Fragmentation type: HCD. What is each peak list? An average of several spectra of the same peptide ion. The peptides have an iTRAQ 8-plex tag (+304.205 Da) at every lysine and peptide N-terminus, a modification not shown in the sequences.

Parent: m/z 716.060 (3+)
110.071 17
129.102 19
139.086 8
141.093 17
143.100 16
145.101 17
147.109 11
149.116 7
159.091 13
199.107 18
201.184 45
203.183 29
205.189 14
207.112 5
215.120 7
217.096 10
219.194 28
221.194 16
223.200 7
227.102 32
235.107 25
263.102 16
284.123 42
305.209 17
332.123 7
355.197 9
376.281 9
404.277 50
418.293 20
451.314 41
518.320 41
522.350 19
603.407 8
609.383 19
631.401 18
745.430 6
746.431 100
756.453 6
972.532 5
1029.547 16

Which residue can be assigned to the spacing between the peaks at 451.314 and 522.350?
The match is alanine (A): gap 71.036, residue mass 71.037.

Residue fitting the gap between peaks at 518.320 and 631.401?
gap=113.081; residue=leucine or isoleucine (L/I); residue mass=113.084

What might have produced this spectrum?
VNLDPEGVFDFSAK - 99%

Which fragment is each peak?
int. PE-CO at 199.107, int. FS-CO at 207.112, int. FS-H2O at 217.096, int. PE at 227.102, int. FS at 235.107, int. FD at 263.102, int. PEG at 284.123, tag ion at 305.209, a1 at 376.281, b1 at 404.277, y1 at 451.314, b2 at 518.320, y2 at 522.350, a3 at 603.407, y3 at 609.383, b3 at 631.401, b4 at 746.431, y4 at 756.453, b6 at 972.532, b7 at 1029.547

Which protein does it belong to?
Co-chaperone protein p23-1 (P23-1, Q8L7U4), residues 30 to 43.

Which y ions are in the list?
y1, y2, y3 and y4.

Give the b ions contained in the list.
b1, b2, b3, b4, b6 and b7.

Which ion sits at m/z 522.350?
What appears at m/z 522.350 is y2, namely the last 2 residues (AK), charge 1+.